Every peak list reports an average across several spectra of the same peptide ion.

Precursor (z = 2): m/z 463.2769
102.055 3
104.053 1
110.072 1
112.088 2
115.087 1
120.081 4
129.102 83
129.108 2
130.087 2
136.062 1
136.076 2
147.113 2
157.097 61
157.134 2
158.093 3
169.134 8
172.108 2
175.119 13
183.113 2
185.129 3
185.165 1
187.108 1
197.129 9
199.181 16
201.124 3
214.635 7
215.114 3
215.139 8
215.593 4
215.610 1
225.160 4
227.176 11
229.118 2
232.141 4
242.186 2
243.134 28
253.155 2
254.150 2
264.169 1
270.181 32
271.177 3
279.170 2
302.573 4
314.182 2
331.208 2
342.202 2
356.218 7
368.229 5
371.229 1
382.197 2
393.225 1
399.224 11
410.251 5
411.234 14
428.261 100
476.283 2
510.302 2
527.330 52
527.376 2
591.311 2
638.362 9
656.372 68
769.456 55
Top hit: [+43.0058]-ILEVPVGR
Confidence in the match: very strong
Formula: C41H72N12O12
Calculated monoisotopic mass: 924.5393 Da
Explained intensity: 86%
Source protein: ATP synthase subunit alpha (atpA, P0ABB0)
Location: 94-101
Protein's organism: Escherichia coli
Order taken from the database: none
Explained peaks:
- 102.055: E immonium
- 112.088: R-NH3 immonium
- 129.102: a1
- 157.097: b1
- 158.093: y1-NH3
- 169.134: internal-VP-CO
- 175.119: y1
- 197.129: internal-VP
- 201.124: internal-EV-CO
- 214.635: y4 2+
- 215.114: y2-NH3
- 215.139: internal-LE-CO
- 229.118: internal-EV
- 232.141: y2
- 242.186: a2
- 243.134: internal-LE
- 254.150: internal-PVG
- 264.169: y5 2+
- 270.181: b2
- 314.182: y3-NH3
- 331.208: y3
- 342.202: internal-LEV
- 371.229: a3
- 399.224: b3
- 410.251: y4-H2O
- 411.234: y4-NH3
- 428.261: y4
- 510.302: y5-NH3
- 527.330: y5
- 638.362: y6-H2O
- 656.372: y6
- 769.456: y7

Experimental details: Source organism: Escherichia coli. Fragmentation by HCD.